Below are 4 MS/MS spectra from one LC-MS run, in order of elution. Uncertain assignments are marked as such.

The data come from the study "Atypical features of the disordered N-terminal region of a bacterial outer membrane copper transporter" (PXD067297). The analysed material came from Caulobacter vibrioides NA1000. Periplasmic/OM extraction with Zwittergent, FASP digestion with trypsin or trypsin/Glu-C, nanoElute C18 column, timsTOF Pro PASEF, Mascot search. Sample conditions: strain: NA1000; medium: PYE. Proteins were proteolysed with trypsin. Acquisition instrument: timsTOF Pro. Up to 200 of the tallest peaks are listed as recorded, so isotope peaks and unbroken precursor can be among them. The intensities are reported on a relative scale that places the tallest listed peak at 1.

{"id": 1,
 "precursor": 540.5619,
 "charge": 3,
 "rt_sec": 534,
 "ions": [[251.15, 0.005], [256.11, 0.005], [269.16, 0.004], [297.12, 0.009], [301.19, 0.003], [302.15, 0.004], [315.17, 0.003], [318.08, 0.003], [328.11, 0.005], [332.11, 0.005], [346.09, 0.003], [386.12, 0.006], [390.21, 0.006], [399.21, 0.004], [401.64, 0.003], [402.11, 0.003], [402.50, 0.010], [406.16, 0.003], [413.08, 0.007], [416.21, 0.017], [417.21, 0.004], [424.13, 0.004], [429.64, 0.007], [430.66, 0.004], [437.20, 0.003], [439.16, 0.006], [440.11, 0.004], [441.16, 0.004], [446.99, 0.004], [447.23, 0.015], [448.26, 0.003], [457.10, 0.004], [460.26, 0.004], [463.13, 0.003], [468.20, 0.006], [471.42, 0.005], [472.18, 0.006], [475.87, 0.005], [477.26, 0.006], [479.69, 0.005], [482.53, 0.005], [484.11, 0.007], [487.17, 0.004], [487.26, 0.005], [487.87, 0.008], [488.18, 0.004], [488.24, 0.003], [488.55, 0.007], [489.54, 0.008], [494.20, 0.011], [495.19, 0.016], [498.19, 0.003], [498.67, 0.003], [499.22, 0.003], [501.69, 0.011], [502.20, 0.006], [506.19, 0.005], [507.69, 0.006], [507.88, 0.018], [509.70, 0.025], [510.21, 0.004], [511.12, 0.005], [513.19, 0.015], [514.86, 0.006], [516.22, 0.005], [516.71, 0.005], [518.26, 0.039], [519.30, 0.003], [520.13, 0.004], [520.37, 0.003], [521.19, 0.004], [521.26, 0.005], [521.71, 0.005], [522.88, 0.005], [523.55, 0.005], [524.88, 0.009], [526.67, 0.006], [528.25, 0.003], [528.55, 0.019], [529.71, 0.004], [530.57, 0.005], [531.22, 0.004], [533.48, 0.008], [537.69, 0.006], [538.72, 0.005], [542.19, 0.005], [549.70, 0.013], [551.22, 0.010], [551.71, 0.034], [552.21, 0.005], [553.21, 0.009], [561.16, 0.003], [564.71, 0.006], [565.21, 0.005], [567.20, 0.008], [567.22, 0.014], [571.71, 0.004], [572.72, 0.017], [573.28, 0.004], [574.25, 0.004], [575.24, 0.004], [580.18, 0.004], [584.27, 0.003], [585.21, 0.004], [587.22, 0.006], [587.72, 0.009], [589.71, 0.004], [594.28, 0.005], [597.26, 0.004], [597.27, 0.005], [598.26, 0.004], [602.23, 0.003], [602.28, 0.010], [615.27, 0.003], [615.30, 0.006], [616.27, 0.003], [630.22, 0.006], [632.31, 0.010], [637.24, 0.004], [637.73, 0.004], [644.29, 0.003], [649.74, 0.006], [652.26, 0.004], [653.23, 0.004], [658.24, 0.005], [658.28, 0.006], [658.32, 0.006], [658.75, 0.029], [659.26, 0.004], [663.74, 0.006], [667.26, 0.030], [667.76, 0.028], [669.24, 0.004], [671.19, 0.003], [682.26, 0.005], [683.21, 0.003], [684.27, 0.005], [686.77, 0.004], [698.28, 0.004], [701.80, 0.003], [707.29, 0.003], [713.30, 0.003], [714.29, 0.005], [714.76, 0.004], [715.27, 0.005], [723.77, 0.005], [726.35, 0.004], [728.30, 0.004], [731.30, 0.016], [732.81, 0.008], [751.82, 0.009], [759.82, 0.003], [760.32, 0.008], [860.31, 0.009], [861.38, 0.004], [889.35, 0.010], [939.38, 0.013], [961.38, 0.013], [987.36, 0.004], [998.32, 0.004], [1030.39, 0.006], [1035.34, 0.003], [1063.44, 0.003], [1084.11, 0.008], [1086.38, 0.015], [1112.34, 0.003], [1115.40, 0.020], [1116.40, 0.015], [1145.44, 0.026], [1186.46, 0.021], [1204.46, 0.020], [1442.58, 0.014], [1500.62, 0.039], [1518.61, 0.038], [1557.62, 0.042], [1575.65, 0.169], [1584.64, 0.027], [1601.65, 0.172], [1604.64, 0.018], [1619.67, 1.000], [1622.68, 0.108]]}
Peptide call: no reliable match

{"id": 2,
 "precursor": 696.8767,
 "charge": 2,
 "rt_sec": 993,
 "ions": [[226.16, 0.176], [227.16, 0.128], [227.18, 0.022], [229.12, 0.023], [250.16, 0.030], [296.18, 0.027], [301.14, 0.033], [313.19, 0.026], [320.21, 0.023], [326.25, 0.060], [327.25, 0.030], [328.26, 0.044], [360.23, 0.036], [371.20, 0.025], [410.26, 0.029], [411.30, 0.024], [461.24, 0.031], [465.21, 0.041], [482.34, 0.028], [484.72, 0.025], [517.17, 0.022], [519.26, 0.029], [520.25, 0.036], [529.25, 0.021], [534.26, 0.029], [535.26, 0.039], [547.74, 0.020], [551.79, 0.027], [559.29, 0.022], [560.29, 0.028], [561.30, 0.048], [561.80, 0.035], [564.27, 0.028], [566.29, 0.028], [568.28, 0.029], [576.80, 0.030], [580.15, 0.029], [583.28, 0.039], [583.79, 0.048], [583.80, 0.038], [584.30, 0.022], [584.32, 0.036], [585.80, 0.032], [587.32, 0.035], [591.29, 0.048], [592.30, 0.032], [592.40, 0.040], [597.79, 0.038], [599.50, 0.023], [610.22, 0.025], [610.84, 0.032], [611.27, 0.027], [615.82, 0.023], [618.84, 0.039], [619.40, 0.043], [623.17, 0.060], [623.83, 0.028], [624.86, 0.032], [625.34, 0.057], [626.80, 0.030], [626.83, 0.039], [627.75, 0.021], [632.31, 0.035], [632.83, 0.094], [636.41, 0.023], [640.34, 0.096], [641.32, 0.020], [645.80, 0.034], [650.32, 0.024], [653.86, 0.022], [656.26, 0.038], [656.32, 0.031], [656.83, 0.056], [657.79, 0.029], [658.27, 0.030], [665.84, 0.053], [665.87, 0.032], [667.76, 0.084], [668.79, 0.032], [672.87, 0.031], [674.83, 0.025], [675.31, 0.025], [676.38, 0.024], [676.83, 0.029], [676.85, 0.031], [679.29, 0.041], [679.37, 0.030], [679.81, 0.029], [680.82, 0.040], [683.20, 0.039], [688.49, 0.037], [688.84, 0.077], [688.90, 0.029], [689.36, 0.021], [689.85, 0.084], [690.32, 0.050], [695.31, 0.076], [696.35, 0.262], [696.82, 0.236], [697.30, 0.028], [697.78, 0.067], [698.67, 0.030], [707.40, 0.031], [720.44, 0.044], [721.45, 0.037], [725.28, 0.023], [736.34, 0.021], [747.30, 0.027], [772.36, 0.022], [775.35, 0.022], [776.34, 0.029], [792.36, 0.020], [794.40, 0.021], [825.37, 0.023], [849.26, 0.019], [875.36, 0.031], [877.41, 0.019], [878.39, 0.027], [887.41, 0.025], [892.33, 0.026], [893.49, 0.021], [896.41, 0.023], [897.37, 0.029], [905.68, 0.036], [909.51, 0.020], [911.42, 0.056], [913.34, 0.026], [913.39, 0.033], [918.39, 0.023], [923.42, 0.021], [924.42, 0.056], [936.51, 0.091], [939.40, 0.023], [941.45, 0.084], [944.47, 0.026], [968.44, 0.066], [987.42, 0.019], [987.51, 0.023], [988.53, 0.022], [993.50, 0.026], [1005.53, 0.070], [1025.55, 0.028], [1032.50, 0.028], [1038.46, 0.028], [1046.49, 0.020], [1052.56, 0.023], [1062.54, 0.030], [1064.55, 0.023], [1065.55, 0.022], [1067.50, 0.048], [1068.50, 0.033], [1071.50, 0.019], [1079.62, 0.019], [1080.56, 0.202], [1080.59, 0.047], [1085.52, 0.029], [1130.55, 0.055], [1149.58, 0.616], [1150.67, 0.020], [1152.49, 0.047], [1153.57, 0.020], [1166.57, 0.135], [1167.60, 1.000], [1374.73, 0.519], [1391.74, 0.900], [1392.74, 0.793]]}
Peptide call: no peptide assigned

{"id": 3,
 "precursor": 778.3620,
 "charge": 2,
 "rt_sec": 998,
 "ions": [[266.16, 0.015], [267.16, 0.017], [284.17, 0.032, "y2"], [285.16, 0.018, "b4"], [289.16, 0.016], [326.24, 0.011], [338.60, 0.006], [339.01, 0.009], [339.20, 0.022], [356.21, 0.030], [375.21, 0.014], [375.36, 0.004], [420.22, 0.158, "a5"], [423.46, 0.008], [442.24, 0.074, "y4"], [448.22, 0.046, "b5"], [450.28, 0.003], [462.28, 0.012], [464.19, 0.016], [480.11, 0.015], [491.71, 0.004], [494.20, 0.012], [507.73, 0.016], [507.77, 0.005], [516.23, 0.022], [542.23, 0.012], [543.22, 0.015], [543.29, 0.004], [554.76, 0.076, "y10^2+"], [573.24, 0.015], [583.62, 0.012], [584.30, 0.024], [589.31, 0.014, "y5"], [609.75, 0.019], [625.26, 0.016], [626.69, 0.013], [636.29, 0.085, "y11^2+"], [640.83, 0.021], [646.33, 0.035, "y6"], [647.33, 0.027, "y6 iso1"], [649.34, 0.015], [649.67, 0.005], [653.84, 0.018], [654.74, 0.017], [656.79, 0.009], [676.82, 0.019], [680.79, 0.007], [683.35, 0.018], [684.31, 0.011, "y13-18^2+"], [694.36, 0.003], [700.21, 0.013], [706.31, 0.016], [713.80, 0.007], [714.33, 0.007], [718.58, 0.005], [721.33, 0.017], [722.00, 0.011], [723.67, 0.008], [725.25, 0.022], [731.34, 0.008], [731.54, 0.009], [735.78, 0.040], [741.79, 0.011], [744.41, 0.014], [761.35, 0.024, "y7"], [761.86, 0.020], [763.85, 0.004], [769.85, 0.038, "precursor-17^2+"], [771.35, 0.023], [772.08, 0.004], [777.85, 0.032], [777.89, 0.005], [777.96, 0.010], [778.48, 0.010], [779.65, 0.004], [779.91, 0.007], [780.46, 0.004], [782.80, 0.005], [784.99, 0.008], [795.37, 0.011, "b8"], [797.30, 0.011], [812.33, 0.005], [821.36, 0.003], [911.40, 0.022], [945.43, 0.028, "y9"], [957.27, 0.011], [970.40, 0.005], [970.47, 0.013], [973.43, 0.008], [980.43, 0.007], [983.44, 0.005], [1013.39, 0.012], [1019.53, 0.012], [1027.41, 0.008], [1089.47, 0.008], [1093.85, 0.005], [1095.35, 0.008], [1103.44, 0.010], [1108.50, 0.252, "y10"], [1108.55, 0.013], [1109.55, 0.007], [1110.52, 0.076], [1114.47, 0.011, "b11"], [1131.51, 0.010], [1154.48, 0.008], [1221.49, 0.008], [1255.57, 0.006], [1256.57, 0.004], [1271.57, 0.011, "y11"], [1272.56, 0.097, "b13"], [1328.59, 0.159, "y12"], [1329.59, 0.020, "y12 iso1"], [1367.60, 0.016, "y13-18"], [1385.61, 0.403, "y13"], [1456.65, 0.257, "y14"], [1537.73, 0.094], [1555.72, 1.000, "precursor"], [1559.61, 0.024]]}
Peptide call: VAGGYYT(-h2o)TDGFSAHK (0.40) or VAGGYYTT(-h2o)DGFSAHK (0.40)
Too few site-determining ions to place the modification firmly.

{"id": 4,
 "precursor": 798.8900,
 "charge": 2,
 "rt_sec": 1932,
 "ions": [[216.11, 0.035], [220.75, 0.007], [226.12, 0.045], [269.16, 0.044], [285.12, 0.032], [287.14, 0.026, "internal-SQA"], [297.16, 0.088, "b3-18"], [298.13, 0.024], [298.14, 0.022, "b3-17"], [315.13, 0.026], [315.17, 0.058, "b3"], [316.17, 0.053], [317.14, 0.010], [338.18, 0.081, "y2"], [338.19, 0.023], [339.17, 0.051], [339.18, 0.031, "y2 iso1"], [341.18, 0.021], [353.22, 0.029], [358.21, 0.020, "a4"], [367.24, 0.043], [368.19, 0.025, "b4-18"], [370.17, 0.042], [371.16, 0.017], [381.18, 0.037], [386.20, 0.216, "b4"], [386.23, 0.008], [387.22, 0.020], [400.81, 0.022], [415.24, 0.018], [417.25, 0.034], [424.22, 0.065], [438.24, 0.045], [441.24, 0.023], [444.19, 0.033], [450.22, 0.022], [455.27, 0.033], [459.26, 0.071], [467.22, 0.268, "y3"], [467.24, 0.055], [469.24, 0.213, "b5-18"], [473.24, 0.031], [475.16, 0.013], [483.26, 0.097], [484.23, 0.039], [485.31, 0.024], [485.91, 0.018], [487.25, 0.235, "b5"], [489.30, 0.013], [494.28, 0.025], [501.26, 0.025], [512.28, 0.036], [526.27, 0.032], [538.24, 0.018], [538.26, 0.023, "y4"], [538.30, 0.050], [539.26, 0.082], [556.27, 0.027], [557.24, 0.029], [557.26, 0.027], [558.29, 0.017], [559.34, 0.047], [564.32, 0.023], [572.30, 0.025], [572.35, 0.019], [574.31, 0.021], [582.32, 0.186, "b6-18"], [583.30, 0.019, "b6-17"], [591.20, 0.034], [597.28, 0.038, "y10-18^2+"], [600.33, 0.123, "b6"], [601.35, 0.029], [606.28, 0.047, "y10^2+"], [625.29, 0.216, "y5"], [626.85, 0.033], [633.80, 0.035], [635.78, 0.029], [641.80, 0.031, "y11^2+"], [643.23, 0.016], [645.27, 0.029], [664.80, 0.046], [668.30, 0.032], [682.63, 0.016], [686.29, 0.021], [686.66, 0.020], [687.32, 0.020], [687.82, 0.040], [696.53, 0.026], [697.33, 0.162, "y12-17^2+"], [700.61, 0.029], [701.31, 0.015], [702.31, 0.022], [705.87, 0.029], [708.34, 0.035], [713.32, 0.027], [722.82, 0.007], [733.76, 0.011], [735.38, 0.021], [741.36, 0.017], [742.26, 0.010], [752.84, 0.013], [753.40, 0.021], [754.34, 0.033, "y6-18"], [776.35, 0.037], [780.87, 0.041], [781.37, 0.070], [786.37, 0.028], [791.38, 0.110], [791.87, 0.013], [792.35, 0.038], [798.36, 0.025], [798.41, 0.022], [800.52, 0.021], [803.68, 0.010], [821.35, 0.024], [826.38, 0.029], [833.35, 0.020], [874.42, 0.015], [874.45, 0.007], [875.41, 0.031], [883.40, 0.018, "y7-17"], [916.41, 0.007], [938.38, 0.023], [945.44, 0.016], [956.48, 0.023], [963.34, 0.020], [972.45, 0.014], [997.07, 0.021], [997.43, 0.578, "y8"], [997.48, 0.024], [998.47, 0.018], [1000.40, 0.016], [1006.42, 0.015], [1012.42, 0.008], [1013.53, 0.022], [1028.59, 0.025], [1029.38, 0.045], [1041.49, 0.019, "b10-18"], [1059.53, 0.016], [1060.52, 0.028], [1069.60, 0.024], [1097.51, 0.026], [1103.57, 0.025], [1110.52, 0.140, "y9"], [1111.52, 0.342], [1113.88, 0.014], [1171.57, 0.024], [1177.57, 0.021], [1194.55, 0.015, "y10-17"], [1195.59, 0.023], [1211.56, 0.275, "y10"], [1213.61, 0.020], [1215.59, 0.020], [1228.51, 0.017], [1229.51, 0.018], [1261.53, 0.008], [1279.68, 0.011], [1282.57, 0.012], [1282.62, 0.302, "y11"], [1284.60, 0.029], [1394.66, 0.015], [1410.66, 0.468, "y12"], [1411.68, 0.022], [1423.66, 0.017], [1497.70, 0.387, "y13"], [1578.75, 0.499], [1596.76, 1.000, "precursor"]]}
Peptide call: VSQATLN(-nh3)QFSAEYR (0.55) or VSQATLNQ(-nh3)FSAEYR (0.15)
Too few site-determining ions to place the modification firmly.